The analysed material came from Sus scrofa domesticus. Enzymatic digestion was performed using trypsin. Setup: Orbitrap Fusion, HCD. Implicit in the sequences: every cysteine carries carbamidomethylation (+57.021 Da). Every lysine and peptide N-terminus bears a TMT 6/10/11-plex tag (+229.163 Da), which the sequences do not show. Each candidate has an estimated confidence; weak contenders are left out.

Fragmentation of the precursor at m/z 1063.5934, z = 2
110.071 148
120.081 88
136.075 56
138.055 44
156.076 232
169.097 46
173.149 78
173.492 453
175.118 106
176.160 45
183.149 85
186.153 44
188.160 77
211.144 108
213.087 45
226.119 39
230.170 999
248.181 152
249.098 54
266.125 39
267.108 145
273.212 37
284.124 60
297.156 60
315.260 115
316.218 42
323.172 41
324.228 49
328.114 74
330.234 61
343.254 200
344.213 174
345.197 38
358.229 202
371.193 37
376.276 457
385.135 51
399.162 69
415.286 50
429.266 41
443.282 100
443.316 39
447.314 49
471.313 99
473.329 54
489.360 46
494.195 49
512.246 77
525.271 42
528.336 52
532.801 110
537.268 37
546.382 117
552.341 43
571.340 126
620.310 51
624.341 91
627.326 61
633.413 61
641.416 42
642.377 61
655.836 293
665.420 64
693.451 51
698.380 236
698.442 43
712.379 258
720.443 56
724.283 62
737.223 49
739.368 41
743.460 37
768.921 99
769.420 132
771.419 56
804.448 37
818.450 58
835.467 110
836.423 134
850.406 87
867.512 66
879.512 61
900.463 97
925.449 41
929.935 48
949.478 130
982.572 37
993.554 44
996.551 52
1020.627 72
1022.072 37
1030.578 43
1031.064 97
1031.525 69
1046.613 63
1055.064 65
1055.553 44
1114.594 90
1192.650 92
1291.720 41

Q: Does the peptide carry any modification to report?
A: The answer is no.

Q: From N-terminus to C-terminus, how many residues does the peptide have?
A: The peptide is 17 residues long.

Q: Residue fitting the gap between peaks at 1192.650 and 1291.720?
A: The difference is 99.070, which corresponds to valine (V), residue mass 99.068.

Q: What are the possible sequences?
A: LPPQVDNAQVPLILDQH
Est. probability: 99%
Not ruled out: none found

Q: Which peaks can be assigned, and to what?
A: 110.071: Imm-H | 156.076: y1 | 230.170: intact tag | 266.125: y2-H2O | 267.108: y2-NH3 | 315.260: a1 | 343.254: b1 | 399.162: y3 | 512.246: y4 | 624.341: y11^2 | 665.420: b4 | 835.467: y7 | 879.512: b6 | 993.554: b7 | 1192.650: b9 | 1291.720: b10
Probably co-isolated: NVQAEEMVEFSSGLK/2 at m/z 1063.56, with 376.276: y1 | 443.282: b2 | 489.360: y2 | 546.382: y3 | 571.340: b3 | 633.413: y4 | 642.377: b4 | 720.443: y5 | 771.419: b5 | 867.512: y6 | 900.463: b6 | 996.551: y7